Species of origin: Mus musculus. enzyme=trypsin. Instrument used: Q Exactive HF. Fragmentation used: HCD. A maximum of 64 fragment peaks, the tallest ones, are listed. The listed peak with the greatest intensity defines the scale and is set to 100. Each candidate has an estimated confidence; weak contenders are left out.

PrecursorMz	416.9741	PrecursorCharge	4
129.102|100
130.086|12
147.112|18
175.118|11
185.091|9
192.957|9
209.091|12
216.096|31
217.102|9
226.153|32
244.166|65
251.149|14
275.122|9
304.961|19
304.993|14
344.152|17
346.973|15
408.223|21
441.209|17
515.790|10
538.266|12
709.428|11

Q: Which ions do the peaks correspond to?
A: y1 147.112, y2 244.166, y6 709.428, y9++ 515.790, b2 216.096, b3 344.152, b4 441.209, b5 538.266, y1-H2O 129.102, y1-NH3 130.086, y2-H2O 226.153, PS internal 185.091, HL internal 251.149, HH internal 275.122, b2 M+1 217.102

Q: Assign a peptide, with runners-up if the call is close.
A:
1. SQQPPPPSHHLSKPK: 0.99

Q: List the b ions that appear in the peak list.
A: b2, b3, b4 and b5.

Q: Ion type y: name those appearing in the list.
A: y1, y2, y6 and y9.

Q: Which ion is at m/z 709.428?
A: The peak at m/z 709.428 is the ion y6, which here means the last 6 residues (HLSKPK), charge 1+.